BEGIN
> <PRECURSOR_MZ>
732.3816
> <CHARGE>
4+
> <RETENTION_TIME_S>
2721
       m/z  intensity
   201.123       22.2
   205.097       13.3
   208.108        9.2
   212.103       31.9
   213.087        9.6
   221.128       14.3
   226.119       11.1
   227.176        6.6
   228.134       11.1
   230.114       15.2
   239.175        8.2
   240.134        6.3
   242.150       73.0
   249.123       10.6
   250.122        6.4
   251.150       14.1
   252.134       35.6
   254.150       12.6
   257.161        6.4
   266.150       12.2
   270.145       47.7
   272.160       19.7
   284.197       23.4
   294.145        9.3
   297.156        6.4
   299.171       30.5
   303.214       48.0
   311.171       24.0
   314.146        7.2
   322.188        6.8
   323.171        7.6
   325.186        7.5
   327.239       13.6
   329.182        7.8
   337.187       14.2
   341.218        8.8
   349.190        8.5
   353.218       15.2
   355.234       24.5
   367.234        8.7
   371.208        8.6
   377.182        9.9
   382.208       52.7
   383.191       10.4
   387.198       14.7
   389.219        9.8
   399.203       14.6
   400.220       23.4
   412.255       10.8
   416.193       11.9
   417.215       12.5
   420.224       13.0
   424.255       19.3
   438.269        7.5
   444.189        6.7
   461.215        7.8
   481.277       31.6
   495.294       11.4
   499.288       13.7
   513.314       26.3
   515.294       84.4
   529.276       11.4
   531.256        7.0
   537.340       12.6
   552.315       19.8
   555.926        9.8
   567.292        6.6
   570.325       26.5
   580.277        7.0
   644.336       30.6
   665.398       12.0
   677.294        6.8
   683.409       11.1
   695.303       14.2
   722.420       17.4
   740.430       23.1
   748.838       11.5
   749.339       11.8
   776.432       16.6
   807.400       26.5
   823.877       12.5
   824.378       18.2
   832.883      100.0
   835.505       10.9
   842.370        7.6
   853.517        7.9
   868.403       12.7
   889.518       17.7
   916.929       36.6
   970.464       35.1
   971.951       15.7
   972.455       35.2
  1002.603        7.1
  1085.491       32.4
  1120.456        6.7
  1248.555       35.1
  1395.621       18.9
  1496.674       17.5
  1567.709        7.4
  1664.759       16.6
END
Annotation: {"303.214": "y2", "515.294": "y4", "644.336": "y5", "807.400": "y6", "970.464": "y7", "1085.491": "y8", "1248.555": "y9", "1395.621": "y10", "1496.674": "y11", "748.838": "y11^2+", "1567.709": "y12", "1664.759": "y13", "832.883": "y13^2+", "868.403": "y14^2+", "916.929": "y15^2+", "299.171": "b3", "400.220": "b4", "499.288": "b5", "570.325": "b6", "683.409": "b7", "740.430": "b8", "853.517": "b9", "823.877": "y13-18^2+", "824.378": "y13-17^2+", "971.951": "y16-18^2+", "382.208": "b4-18", "383.191": "b4-17", "481.277": "b5-18", "552.315": "b6-18", "665.398": "b7-18", "722.420": "b8-18", "835.505": "b9-18", "201.123": "int TV", "212.103": "int QT-18", "213.087": "int PD", "221.128": "int TF-28", "226.119": "int QP", "227.176": "int LL", "228.134": "int VQ", "230.114": "int QT", "240.134": "int APA", "242.150": "int LQ", "249.123": "int TF", "252.134": "int PAT-18", "254.150": "int TVA-18", "266.150": "int PAP", "270.145": "int PAT", "272.160": "int TVA", "284.197": "int VAI", "297.156": "int QPA", "311.171": "int VQT-18", "329.182": "int VQT", "337.187": "int PAPA", "341.218": "int VAIG", "355.234": "int LLQ", "412.255": "int GLLQ", "417.215": "int PATF", "580.277": "int PATFY", "695.303": "int PATFYD", "749.339": "y11^2+ M+1", "972.455": "y16-18^2+ M+1"}
ID: AVQTVAIGLLQPAPATFYDYYEPDRK
Est. probability: 0.99
Other candidates: none
Mods: none
Chemical formula: C136H204N32O40
Precursor mass error: +2.1 ppm
Backbone bonds with an ion: 20 of 25
Neutral mass: 2925.497 Da
Residues whose order the peaks leave open: A1-Q3, L10-Q11, P23-D24, R25-K26

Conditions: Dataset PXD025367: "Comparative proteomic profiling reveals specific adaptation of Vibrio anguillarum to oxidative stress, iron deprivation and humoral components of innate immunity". Experimental condition: organism: Vibrio anguillarum. Digested with trypsin. Instrument: Q Exactive; fragmentation: HCD.